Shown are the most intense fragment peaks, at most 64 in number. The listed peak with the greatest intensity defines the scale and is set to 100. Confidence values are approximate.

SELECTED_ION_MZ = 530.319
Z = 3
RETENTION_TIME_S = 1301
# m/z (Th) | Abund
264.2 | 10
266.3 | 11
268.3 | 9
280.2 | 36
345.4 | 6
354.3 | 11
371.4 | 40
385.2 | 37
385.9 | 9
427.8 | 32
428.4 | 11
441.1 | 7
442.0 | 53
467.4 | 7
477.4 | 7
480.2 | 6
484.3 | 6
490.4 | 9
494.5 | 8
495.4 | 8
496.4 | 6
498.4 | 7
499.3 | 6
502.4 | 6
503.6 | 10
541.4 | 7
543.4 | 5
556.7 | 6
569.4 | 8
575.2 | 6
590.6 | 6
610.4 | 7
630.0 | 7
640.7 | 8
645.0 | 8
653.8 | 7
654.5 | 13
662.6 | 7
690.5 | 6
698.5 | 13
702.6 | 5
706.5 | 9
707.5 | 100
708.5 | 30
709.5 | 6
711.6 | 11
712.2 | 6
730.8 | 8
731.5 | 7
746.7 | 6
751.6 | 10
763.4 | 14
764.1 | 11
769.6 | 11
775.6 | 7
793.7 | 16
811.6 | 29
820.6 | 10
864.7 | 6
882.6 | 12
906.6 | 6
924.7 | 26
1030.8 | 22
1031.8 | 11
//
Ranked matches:
* R(+10.01)R(+10.01)PEPIIPVTQPR(+10.01)	0.99
Theoretical neutral mass: 1587.9352 Da
Intensity explained: 49%
Cleavages seen: 8 of 12
Protein: Symplekin (Sympk, Q80X82)
Location: 521-533
Species: Mus musculus
Measured neutral mass: 1587.935 Da
Stretches of unproven order: R2-E4, V9-T10, P12-R13
Matched peaks: 707.5 (y6) | 442.0 (b7 2+) | 385.2 (b6 2+) | 280.2 (b4 2+) | 708.5 (y6 isotope) | 1030.8 (y9) | 654.5 (b11 2+) | 882.6 (b7) | 769.6 (b6) | 354.3 (y6 2+) | 1031.8 (y9 isotope) | 264.2 (y2-H2O) | 820.6 (y7) | 751.6 (b6-H2O) | 490.4 (b8 2+) | 467.4 (y8 2+) | 610.4 (y5) | 541.4 (b4-H2O) | 690.5 (y6-NH3) | 712.2 (y12 2+) | 590.6 (b10 2+) | 864.7 (b7-H2O)

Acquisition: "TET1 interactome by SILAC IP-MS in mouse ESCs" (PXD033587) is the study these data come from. Derived from Mus musculus. Experimental condition: material: embryonic stem cells; silac mix: empty vector IP (light) vs Tet1 FLAG IP (heavy). Protease used: trypsin. Instrument: LTQ Orbitrap Velos, CID. Fragment tolerance: 0.5 m/z.